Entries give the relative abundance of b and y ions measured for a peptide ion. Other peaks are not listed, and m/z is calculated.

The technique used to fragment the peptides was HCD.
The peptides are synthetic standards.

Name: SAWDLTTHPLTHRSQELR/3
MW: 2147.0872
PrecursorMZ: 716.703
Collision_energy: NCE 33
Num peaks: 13
159.076 154 b2
175.119 460 y1
288.203 299 y2
460.183 157 b4
570.318 43 y9++
618.844 785 y10++
687.373 395 y11++
737.897 450 y12++
788.421 999 y13++
844.963 623 y14++
902.477 746 y15++
912.421 57 b8
995.516 309 y16++

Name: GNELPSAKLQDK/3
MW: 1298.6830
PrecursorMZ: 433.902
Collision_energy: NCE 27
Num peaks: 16
147.113 28 y1
172.072 88 b2
262.140 19 y2
301.114 37 b3
351.711 8 y6++
390.198 12 y3
395.227 52 y7++
414.198 4 b4
443.753 999 y8++
500.295 130 y9++
503.282 36 y4
564.817 60 y10++
631.377 21 y5
702.414 49 y6
789.446 99 y7
886.499 91 y8

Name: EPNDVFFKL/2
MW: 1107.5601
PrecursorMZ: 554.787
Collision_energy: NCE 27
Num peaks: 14
132.102 274 y1
227.103 9 b2
260.197 689 y2
327.205 7 y5++
407.265 433 y3
441.740 38 y7++
456.173 9 b4
490.266 139 y8++
554.334 999 y4
653.402 231 y5
702.309 21 b6
768.429 133 y6
882.472 168 y7
979.525 9 y8

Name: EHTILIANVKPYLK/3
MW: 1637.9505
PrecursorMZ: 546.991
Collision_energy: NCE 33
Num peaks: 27
147.113 358 y1
260.197 171 y2
267.109 717 b2
324.708 38 y5++
368.156 174 b3
389.727 8 b7++
423.260 80 y3
431.263 100 y7++
466.782 231 y8++
481.241 192 b4
520.313 999 y4
523.324 174 y9++
579.866 246 y10++
594.325 386 b5
636.408 111 y11++
648.408 389 y5
686.932 183 y12++
690.388 65 b12++
707.409 159 b6
747.476 174 y6
778.446 103 b7
861.519 287 y7
892.489 70 b8
932.556 494 y8
991.557 51 b9
1045.641 173 y9
1158.724 124 y10

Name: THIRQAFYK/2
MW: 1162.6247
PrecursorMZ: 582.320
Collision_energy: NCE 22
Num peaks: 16
147.113 496 y1
239.114 364 b2
310.176 734 y2
352.198 138 b3
354.201 68 b6++
427.735 425 b7++
457.245 138 y3
508.299 106 b4
509.267 999 b8++
531.796 243 y8++
656.340 42 y5
707.395 196 b6
812.441 130 y6
854.463 797 b7
925.525 267 y7
1017.526 661 b8

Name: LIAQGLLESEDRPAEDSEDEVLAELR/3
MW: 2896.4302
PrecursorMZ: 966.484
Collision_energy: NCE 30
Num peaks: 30
175.119 126 y1
227.175 643 b2
288.203 171 y2
298.213 152 b3
417.246 39 y3
426.271 62 b4
483.293 146 b5
488.283 94 y4
596.377 84 b6
601.367 97 y5
700.435 59 y6
829.478 183 y7
838.503 18 b8
864.924 325 y15++
922.437 140 y16++
944.505 85 y8
986.958 107 y17++
1030.474 443 y18++
1073.547 28 y9
1094.996 556 y19++
1151.538 742 y20++
1160.579 192 y10
1208.080 211 y21++
1236.590 999 y22++
1275.606 63 y11
1300.620 187 y23++
1325.706 26 b12
1336.138 787 y24++
1392.680 31 y25++
1572.739 50 y14

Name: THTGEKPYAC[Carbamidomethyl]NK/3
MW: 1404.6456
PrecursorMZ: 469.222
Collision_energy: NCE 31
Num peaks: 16
147.113 109 y1
239.114 999 b2
261.156 74 y2
340.162 121 b3
376.190 61 b7++
376.673 622 y6++
397.183 61 b4
421.186 91 y3
440.721 90 y7++
492.223 367 y4
526.226 211 b5
533.753 195 y9++
584.277 756 y10++
654.321 108 b6
655.287 315 y5
752.340 759 y6

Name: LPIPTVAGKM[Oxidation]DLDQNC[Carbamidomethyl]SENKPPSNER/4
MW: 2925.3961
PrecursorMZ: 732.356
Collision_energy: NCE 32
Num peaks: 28
175.119 129 y1
211.144 60 b2
301.648 28 y5++
304.162 17 y2
350.175 255 y6++
414.222 15 y7++
418.204 13 y3
471.244 15 y8++
505.237 37 y4
579.281 21 y10++
602.289 256 y5
659.296 26 y11++
699.342 999 y6
716.318 35 y12++
780.347 49 y13++
802.366 14 y21+++
827.437 52 y7
836.048 16 y22+++
837.860 26 y14++
868.399 27 y23+++
894.402 40 y15++
941.480 56 y8
951.916 30 y16++
993.469 34 b18++
1070.522 29 y9
1153.510 24 y20++
1157.555 35 y10
1317.585 19 y11

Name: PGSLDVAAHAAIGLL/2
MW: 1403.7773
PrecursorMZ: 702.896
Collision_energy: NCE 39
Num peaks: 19
132.102 112 y1
155.081 290 b2
242.114 317 b3
245.186 91 y2
302.207 18 y3
355.198 73 b4
424.717 999 b9++
460.235 723 b10++
470.225 285 b5
495.754 350 b11++
552.296 31 b12++
569.293 57 b6
640.330 63 b7
711.367 211 b8
848.426 83 b9
919.463 112 b10
990.500 112 b11
1103.584 27 b12
1160.606 50 b13

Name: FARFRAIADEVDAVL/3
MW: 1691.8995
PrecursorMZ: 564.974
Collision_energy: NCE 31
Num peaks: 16
132.102 189 y1
219.113 2 b2
231.170 42 y2
302.207 1 y3
375.214 4 b3
417.234 1 y4
431.756 2 b7++
467.275 4 b8++
524.788 124 b9++
589.309 114 b10++
638.844 57 b11++
678.383 2 b5
696.357 999 b12++
731.875 848 b13++
781.410 234 b14++
1015.531 1 y10

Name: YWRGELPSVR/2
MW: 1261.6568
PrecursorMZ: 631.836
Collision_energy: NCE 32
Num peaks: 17
175.119 999 y1
274.187 55 y2
350.150 197 b2
451.730 57 b7++
457.264 168 y8++
458.272 306 y4
495.246 45 b8++
506.251 206 b3
544.780 50 b9++
550.304 75 y9++
571.356 432 y5
692.315 319 b5
700.399 70 y6
757.420 778 y7
805.399 423 b6
989.484 262 b8
1088.552 243 b9

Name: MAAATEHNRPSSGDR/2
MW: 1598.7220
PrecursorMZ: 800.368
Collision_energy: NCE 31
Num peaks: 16
175.119 999 y1
203.085 117 b2
274.122 226 b3
434.199 51 y4
513.247 522 y9++
575.249 37 b6
577.768 42 y10++
618.284 358 y6
628.292 45 y11++
699.329 66 y13++
712.308 81 b7
713.312 96 b14++
826.351 46 b8
982.452 205 b9
1310.591 36 b13
1425.618 641 b14